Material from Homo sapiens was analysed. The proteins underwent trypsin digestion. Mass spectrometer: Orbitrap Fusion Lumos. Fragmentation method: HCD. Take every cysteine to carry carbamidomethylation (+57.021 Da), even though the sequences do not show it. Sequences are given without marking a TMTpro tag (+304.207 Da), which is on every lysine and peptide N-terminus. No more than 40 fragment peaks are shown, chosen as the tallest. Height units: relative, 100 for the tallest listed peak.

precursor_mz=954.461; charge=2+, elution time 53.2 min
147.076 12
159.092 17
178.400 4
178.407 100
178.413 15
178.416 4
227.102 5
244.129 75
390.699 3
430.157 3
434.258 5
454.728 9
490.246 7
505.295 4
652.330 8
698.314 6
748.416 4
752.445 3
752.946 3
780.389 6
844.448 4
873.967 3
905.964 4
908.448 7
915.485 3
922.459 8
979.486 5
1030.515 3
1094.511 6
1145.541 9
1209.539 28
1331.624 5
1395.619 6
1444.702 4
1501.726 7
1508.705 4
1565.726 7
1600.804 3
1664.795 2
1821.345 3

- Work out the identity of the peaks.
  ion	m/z
y1	147.08
immonium W	159.09
y2-NH3	227.10
y2	244.13
internal QADD	430.16
b1	434.26
b2	505.30
b3	652.33
b4	780.39
b5-CH4SO	844.45
b5	908.45
b6-CH4SO	915.49
parent-CH4SO++	922.46
b6	979.49
b7-CH4SO	1030.52
b7	1094.51
b8-CH4SO	1145.54
b8	1209.54
b9-CH4SO	1331.62
b9	1395.62
b10-CH4SO	1444.70
b11-CH4SO	1501.73
b10	1508.71
b11	1565.73
b12-CH4SO	1600.80
b12	1664.80

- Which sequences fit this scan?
  EAM(ox)QQADDWLGVPQ
Estimated confidence: 0.99
Lower-ranked matches: none

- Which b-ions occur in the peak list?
  b1, b2, b3, b4, b5, b6, b7, b8, b9, b10, b11 and b12.

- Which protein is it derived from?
  Filamin-B (FLNB, O75369), residues 200 to 213 (other genes whose proteins hold it: 1).

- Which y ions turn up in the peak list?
  y1 and y2.

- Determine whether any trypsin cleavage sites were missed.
  No missed cleavages.